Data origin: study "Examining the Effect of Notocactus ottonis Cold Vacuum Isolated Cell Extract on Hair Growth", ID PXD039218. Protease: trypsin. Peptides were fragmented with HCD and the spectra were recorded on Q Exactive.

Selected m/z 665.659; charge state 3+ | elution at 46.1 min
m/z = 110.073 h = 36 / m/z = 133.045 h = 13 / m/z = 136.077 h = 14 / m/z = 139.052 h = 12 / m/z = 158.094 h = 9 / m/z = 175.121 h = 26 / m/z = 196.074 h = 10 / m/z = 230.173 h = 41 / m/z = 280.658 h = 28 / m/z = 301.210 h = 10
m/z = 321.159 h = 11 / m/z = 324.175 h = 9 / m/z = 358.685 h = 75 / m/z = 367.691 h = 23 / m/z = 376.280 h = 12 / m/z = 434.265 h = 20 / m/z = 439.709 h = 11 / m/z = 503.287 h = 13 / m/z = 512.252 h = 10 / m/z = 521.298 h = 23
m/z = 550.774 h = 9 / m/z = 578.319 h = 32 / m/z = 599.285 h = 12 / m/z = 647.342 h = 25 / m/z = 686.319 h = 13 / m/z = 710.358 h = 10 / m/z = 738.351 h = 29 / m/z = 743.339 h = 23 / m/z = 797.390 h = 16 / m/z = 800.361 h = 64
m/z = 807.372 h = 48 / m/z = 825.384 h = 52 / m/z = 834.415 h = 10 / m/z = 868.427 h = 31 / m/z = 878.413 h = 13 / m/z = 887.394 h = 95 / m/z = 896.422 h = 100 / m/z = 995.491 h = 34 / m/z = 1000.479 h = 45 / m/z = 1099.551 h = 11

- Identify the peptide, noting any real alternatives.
  (+229.16)-GFSGC(+57.02)SAVLSGGSSSSYR
Reliability: firm

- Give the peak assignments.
  imm C(cam) = 133.045 | imm Y = 136.077 | y1-NH3 = 158.094 | y1 = 175.121 | whole tag = 230.173 | y2-NH3 = 321.159 | b2 = 434.265 | b3-H2O = 503.287 | y4 = 512.252 | b3 = 521.298 | b4 = 578.319 | y5 = 599.285 | y6 = 686.319 | a5 = 710.358 | b5 = 738.351 | y7 = 743.339 | a6 = 797.390 | y8 = 800.361 | b6-H2O = 807.372 | b6 = 825.384 | a7 = 868.427 | b7-H2O = 878.413 | y9 = 887.394 | b7 = 896.422 | b8 = 995.491 | y10 = 1000.479 | y11 = 1099.551

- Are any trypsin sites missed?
  Zero.

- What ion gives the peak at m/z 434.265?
  It is b2 at m/z 434.265: the first 2 residues (GF), charge 1+.